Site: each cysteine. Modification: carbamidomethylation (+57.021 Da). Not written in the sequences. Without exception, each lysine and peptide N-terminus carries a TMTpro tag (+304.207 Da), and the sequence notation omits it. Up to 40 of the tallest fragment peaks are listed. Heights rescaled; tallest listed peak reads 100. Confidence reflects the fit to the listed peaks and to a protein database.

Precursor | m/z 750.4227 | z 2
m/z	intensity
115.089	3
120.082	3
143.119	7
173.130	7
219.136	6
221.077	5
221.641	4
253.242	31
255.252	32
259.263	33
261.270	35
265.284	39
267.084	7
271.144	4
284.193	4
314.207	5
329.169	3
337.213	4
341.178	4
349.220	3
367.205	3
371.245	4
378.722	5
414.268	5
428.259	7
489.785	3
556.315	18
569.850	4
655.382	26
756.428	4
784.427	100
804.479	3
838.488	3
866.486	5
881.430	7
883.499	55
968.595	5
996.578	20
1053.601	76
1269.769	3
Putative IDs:
- HNVEVLGILSD [0.99]
Modified residues: only the fixed ones; Precursor mass error: -0.5 ppm; Share of listed intensity explained: 53%; Bond coverage: 7 of 10; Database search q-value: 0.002; Order taken from the database: H1-N2, S10-D11
Fragment ions: y_2 (221.077), internal ILS (314.207), b_6-H2O(2+) (489.785), b_2 (556.315), b_3 (655.382), a_4 (756.428), b_4 (784.427), b_5 (883.499), b_6 (996.578), b_7 (1053.601)

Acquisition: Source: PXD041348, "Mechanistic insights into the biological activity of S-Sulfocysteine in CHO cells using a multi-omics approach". This one is from Cricetulus griseus. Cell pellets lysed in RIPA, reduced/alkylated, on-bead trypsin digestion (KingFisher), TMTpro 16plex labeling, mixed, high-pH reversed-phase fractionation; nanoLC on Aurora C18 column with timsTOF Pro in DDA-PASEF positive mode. Recorded for this sample: run type: fraction series; strain: CHO-K1 GS; material: cells; extract: tryptic peptides, high pH reversed-phase fraction; fraction: fraction 2. Peptides were produced with trypsin as the protease. Instrument | timsTOF Pro.